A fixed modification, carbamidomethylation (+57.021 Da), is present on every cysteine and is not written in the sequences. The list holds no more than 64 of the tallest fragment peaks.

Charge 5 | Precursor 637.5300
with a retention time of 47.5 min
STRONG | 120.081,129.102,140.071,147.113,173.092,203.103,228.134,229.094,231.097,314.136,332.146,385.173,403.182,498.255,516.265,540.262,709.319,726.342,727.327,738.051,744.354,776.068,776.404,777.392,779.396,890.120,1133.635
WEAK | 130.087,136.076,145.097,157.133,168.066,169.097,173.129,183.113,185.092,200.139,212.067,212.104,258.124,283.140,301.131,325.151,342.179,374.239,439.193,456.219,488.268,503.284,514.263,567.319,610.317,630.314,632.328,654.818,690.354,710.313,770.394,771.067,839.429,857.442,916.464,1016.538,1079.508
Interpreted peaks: y1 (147.113) | y3 (374.239) | y4 (503.284) | y5 (632.328) | y6 (779.396) | y7 (916.464) | y8 (1079.508) | y8 2+ (540.262) | y12 2+ (777.392) | y18 3+ (738.051) | y19 3+ (776.068) | b2 (231.097) | b3 (332.146) | b4 (403.182) | b5 (516.265) | b6 (630.314) | b7 (744.354) | b8 (857.442) | y1-H2O (129.102) | y1-NH3 (130.087) | b3-H2O (314.136) | b4-H2O (385.173) | b5-H2O (498.255) | b7-H2O (726.342) | b7-NH3 (727.327) | b8-H2O (839.429) | a2 (203.103) | int(TA-CO) (145.097) | int(PA) (169.097) | int(TA) (173.092) | int(IN-CO) (200.139) | int(NP) (212.104) | int(IN) (228.134) | int(NN) (229.094) | int(NPA) (283.140) | int(YH) (301.131) | int(INN) (342.179) | int(NNLN) (456.219) | imm. F (120.081) | imm. Y (136.076) | y19 3+ iso1 (776.404)
Proposed peptide: TETAINNLNPAFSKKFVLDYHFEEVQK picked at isotope +1
Match confidence: 90%
Intensity explained: 80%
Cleavages seen: 16 of 26
From protein: Copine-2 (CPNE2, Q96FN4)
Order not fixed by the main ion series: T1-E2, P10-K15, F16-D19, V25-Q26

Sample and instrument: The specimen is from Homo sapiens. Digest: trypsin. Fragmentation used: HCD.